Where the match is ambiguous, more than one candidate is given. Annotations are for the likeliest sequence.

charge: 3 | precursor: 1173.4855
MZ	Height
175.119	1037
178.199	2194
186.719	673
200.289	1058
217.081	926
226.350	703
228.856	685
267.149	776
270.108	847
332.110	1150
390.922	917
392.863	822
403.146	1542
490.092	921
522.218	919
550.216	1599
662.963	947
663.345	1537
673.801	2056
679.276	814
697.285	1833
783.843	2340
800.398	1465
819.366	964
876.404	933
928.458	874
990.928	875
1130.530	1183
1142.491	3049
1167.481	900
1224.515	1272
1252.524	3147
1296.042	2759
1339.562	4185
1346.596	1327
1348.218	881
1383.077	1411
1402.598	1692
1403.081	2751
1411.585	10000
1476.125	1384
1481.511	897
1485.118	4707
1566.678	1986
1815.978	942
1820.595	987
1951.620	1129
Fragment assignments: y1 +R = 175.119, y7 = 663.345, y8 +H = 800.398, y9 +Q = 928.458, y11 +SD = 1130.530, y13 +TD = 1346.596, y13(2+) = 673.801, y15 +GY = 1566.678, y15(2+) = 783.843, y16(2+) +A = 819.366, y19(2+) +DDL = 990.928, y22(2+) +SSE = 1142.491, y24(2+) +GY = 1252.524, y25(2+) +S = 1296.042, y26(2+) +S = 1339.562, y27(2+) +S = 1383.077, y28(2+) +G = 1411.585, y29(2+) +F = 1485.118, b4 = 403.146, b5 +F = 550.216, b6 +F = 697.285, y28-NH3(2+) = 1403.081, y29-H2O(2+) = 1476.125, b3-H2O = 270.108, b6-H2O = 679.276, a5 = 522.218, p-H2O(3+) = 1167.481, int(SE) = 217.081, int(SED) = 332.110
Rank 1: ASEDFFGSSSGYSSEDDLAGYTDSDQHSSGSGLR - 99%
Modified residues: none
Error: +1.3 ppm
Intensity explained: 76%
Cleavages seen: 17 of 33
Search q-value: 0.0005
Order not shown by the fragments: A1-D4, G11-Y12, S13-E15, D16-L18, G20-Y21, T22-D23, S24-D25, S28-L33

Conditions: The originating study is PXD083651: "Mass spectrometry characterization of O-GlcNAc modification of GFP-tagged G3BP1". Species in the dataset: Homo sapiens and Rattus norvegicus. Conditions of this sample: strain: H9c2; material: cardiomyoblast cells, GFP-Trap eluate gel band; genotype: overexpression of human EGFP-G3BP1 (adenovirus); dose: MOI 50; time: 24 h after transduction; medium: DMEM with 10% fetal bovine serum; extract: GFP-Trap pull-down, in-gel trypsin digest; fraction: gel bands a-b (~79 kDa doublet). Digested with trypsin. Setup: Orbitrap Fusion Lumos, HCD.